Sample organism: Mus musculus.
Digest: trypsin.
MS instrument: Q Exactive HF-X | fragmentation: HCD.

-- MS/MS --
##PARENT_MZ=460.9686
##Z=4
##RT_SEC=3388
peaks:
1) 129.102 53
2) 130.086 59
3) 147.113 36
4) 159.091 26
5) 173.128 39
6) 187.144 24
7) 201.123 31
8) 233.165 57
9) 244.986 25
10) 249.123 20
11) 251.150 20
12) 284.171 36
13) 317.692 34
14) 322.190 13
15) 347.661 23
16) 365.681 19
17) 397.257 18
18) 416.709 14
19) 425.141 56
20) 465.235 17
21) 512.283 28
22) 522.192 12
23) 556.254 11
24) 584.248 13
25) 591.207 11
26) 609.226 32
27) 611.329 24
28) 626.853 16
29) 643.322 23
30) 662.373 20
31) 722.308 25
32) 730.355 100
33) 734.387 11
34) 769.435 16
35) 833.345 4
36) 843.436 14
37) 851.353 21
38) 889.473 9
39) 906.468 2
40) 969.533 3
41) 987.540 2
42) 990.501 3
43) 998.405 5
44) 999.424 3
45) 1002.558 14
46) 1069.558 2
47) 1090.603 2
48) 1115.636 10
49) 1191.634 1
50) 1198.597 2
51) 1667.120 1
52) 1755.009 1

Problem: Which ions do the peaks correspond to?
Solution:
| m/z | ion |
|---|---|
| 147.113 | y1 |
| 284.171 | y2 |
| 397.257 | y3 |
| 512.283 | y4 |
| 643.322 | y5 |
| 730.355 | y6 |
| 365.681 | y6++ |
| 843.436 | y7 |
| 990.501 | y8 |
| 609.226 | b6 |
| 722.308 | b7 |
| 851.353 | b8 |
| 556.254 | b10++ |
| 129.102 | y1-H2O |
| 130.086 | y1-NH3 |
| 833.345 | b8-H2O |
| 173.128 | int(IS-CO) |
| 201.123 | int(IS) |
| 251.150 | int(LH) |
| 425.141 | int(HDGD) |
| 522.192 | int(PHDGD) |

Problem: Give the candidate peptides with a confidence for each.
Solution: SPHDGDLEFISMDLHK [99%]

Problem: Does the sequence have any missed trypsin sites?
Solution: None present.